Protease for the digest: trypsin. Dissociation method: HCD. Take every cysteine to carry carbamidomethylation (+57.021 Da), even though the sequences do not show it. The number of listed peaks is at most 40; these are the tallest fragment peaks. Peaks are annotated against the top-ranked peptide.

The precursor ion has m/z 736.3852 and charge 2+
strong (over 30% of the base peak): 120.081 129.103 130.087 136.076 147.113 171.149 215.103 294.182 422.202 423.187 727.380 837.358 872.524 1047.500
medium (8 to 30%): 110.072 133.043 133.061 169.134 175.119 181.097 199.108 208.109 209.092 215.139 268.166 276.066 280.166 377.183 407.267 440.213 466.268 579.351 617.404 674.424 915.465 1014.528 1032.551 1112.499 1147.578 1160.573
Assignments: y1 +K (147.113), y2 +F (294.182), y3 +I (407.267), y5 +PL (617.404), y6 +G (674.424), y8 +PT (872.524), y9 +C (1032.551), y10 +D (1147.578), b4 (440.213), y1-H2O (129.103), y1-NH3 (130.087), b2-H2O (208.109), b2-NH3 (209.092), b4-H2O (422.202), b4-NH3 (423.187), b8-H2O (837.358), b10-H2O (1047.500), b11-H2O (1160.573), parent-H2O^2 (727.380), internal PT-H2O (181.097), internal PT (199.108), internal VD (215.103), internal GPL (268.166), internal DC (276.066), internal PTGPL (466.268), internal PTGPLI (579.351), imm F (120.081), imm C(cam) (133.043)
Assignment: QPVDCPTGPLIFK 99%
PTMs: only the fixed ones | Theoretical neutral mass: 1470.7541 Da | Matched intensity: 79% | Backbone bonds with an ion: 8 of 12 | Measured neutral mass: 1470.756 Da | Residues whose order the peaks leave open: Q1-V3, P6-T7, P9-L10